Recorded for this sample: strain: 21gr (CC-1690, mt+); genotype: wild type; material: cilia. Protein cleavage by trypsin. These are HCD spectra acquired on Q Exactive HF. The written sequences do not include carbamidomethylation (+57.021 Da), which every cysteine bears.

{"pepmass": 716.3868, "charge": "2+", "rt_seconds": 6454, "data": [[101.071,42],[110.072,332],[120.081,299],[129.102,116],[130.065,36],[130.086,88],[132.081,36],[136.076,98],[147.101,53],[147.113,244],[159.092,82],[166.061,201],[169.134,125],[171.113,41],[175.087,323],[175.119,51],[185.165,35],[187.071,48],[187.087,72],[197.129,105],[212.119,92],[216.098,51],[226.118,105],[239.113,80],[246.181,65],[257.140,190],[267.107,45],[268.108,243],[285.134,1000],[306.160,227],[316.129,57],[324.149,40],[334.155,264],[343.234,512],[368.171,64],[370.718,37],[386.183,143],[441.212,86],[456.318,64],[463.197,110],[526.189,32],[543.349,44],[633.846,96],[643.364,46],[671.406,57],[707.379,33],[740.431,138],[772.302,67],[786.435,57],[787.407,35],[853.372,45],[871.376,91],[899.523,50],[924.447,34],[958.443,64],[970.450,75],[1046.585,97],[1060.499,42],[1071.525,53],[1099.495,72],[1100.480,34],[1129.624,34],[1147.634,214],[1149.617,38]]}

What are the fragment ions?
y1 at 147.113, y2 at 246.181, y3 at 343.234, y4 at 456.318, y5 at 543.349, y6 at 671.406, y7 at 786.435, y8 at 899.523, y9 at 1046.585, y10 at 1147.634, b2 at 285.134, b3 at 386.183, y1-H2O at 129.102, y1-NH3 at 130.086, y10-H2O at 1129.624, y11-H2O++ at 633.846, b3-H2O at 368.171, b8-H2O at 958.443, b9-H2O at 1071.525, a2 at 257.140, precursor-H2O++ at 707.379, PV-CO internal at 169.134, PV internal at 197.129, QS internal at 216.098, HT internal at 239.113, imm Q at 101.071, imm H at 110.072, imm F at 120.081

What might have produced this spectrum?
1. FHTFLDQSLPVK	very strong, 99%